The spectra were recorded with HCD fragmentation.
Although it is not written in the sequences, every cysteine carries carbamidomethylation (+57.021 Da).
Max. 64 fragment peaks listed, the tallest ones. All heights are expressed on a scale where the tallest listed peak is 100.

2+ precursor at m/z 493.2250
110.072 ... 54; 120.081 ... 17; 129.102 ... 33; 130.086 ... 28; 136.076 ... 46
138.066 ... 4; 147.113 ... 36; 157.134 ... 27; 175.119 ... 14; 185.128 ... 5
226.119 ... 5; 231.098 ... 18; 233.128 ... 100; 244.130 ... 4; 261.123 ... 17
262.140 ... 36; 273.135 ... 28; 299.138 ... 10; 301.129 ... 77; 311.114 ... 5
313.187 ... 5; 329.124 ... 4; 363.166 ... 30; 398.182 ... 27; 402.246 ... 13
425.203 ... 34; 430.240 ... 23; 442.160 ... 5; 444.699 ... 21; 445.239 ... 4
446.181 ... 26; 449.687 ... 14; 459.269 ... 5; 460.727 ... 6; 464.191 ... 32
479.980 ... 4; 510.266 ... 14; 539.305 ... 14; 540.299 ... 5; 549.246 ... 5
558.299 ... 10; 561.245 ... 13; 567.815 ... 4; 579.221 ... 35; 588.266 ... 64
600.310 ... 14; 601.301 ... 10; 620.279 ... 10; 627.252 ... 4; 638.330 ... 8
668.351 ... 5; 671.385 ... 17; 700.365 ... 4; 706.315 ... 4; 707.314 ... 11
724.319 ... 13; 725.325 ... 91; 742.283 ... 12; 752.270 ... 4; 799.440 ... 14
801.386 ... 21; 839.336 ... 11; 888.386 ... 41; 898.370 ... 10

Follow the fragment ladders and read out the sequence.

Given a precursor m/z of 493.2250 and a charge of 2+, the neutral mass equals 984.435 Da.

y series, reading in from the C-terminus, initial value water plus a proton (19.018):
y1 147.113: +128.095 = K
y2 262.140: +115.027 = D
y3 425.203: +163.063 = Y
y4 588.266: +163.063 = Y
y5 725.325: +137.059 = H
y6 888.386: +163.061 = Y
From the last y ion to the intact peptide (MH+): 97.06 = P

Stepping through the b ions from the N-terminus, beginning from a proton (1.007):
b2 261.123: +260.116 = a gap that could be L/I + M(+15.99), or P + Y
b3 398.182: +137.059 = H
b4 561.245: +163.063 = Y
b6 839.336: +278.091 = a gap that could be D + Y, or F + M, or M + M(+15.99)
End of the b ladder to MH+ - H2O: 128.10 = K

Record: peptide PYHYYDK, matched; mass 984.434 Da, calculated.

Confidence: almost certain
Fragment assignments:
| m/z | ion |
|---|---|
| 110.072 | H immonium |
| 129.102 | y1-H2O |
| 130.086 | y1-NH3 |
| 136.076 | Y immonium |
| 147.113 | y1 |
| 233.128 | a2 |
| 244.130 | y2-H2O |
| 261.123 | b2 |
| 262.140 | y2 |
| 273.135 | internal-YH-CO |
| 301.129 | internal-YH |
| 363.166 | y5^2 |
| 398.182 | b3 |
| 425.203 | y3 |
| 442.160 | internal-YYD |
| 444.699 | y6^2 |
| 464.191 | internal-YHY |
| 561.245 | b4 |
| 579.221 | internal-HYYD |
| 588.266 | y4 |
| 627.252 | internal-YHYY |
| 707.314 | y5-H2O |
| 725.325 | y5 |
| 839.336 | b6 |
| 888.386 | y6 |